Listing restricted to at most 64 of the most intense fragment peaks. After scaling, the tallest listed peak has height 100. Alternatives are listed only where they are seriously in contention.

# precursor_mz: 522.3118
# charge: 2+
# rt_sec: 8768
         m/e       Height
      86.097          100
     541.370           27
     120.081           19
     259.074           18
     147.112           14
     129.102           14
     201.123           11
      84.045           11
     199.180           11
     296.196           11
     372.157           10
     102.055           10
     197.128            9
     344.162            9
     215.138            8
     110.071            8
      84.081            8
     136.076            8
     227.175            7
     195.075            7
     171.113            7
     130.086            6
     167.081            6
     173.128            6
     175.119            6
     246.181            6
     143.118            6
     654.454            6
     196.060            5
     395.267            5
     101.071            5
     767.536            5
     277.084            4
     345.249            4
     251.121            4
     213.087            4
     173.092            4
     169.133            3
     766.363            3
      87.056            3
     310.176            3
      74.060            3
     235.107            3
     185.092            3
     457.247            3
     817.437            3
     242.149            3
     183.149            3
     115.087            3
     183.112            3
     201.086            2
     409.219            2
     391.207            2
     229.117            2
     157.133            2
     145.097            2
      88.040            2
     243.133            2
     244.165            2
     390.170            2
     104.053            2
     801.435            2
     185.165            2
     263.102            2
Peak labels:
E-H2O immonium: 84.05
K-NH3 immonium: 84.08
L/I immonium: 86.10
a1: 102.06
M immonium: 104.05
y1-H2O: 129.10
y1-NH3: 130.09
y1: 147.11
int PV-CO: 169.13
int PV: 197.13
int II-CO: 199.18
b2-CH4SO: 213.09
int II: 227.18
y2: 246.18
b2-H2O: 259.07
b2: 277.08
int PVV: 296.20
y3: 345.25
b3-H2O: 372.16
b3: 390.17
int PVVV: 395.27
y5: 541.37
y6: 654.45
y7: 767.54
Suggested sequence: EM(+15.99)IIPVVVK 99%
Molecular formula: C48H86N10O13S
Calculated monoisotopic mass: 1042.6097 Da
Bonds covered: 6 of 8
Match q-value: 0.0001
From protein: Titin isoform X1 (ttn.1, A0AC58GHJ4)
Location: 20803-20811
Observed mass: 1042.609 Da

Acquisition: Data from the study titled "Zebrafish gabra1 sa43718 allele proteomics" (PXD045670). Sample from Danio rerio. Sample details: material: whole brain homogenate. Enzyme: trypsin. What were the spectra measured on? Q Exactive.